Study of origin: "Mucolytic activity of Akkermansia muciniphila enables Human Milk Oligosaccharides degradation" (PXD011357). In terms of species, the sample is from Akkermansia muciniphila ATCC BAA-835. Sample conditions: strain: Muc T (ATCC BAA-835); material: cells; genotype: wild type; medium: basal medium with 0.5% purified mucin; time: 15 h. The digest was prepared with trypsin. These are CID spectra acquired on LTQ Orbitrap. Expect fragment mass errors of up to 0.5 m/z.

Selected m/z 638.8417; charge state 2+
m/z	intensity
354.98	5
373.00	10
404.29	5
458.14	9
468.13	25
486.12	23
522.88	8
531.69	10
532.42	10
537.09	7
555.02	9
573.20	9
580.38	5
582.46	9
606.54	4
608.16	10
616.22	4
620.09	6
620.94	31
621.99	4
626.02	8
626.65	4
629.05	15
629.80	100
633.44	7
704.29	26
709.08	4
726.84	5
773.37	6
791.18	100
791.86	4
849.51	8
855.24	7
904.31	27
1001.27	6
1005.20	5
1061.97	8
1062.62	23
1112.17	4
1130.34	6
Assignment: LTGTISATQQEK
Estimated probability: 0.99
Modifications: none
Chemical formula: C53H93N15O21
Error: +1.4 ppm
Explained intensity: 73%
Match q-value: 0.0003
Residues the ladder does not order: G3-T4, T8-Q9
Fragment ions:
354.98 b4-18
373.00 b4
404.29 y3
458.14 a5
468.13 b5-18
486.12 b5
531.69 y10(2+)
555.02 b6-18
573.20 b6
582.46 y11(2+)
629.80 p-18(2+)
633.44 y5
704.29 y6
773.37 y7-18
791.18 y7
855.24 b9-18
904.31 y8
1001.27 b10
1062.62 y10
1130.34 b11